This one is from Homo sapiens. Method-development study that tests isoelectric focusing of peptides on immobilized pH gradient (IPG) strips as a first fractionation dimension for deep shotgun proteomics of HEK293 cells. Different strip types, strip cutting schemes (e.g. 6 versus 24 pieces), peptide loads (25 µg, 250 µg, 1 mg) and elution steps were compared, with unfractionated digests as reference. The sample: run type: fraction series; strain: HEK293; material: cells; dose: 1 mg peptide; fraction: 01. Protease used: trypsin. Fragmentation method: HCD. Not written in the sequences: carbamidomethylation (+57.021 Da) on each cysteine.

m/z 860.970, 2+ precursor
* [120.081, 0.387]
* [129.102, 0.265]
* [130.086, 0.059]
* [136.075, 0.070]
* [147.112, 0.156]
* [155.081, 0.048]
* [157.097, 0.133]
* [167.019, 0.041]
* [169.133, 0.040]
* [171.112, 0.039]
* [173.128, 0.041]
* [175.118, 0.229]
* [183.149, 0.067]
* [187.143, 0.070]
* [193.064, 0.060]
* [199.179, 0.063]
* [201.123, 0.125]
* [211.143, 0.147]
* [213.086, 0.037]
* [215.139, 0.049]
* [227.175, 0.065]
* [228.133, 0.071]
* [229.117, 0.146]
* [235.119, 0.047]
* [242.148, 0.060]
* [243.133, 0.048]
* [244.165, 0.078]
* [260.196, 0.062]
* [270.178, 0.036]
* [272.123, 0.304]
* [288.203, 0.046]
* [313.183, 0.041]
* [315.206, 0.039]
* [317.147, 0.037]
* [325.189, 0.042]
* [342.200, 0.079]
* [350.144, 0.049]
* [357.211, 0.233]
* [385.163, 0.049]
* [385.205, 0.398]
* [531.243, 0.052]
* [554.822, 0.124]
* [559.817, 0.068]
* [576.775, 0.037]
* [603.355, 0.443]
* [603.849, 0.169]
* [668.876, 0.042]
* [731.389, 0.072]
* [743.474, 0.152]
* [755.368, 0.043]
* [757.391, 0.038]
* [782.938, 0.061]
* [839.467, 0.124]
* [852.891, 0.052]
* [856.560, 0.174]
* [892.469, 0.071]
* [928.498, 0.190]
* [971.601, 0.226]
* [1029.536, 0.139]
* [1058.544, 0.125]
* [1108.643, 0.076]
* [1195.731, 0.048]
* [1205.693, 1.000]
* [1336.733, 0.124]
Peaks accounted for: 175.118: y1+, 288.203: y2+, 743.474: y6+, 856.560: y7+, 1108.643: y9+, 554.822: y9++, 1205.693: y10+, 603.355: y10++, 1336.733: y11+, 668.876: y11++, 782.938: y13++, 157.097: b1+, 272.123: b2+, 385.205: b3+, 129.102: a1+, 357.211: a3+, 187.143: int. IT-CO, 199.179: int. LI-CO, 201.123: int. DL-CO, 215.139: int. IT, 227.175: int. LI, 229.117: int. DL, 235.119: int. PH, 242.148: int. QL, 342.200: int. DLI, 350.144: int. PHD
Proposed peptide: (carb)-IDLMPHDLITQLLR
Assignment confidence: 0.99
Modified residues: carbamylation on the N-terminus
Intensity explained: 59%
Bonds covered: 9 of 13
Protein's organism: Homo sapiens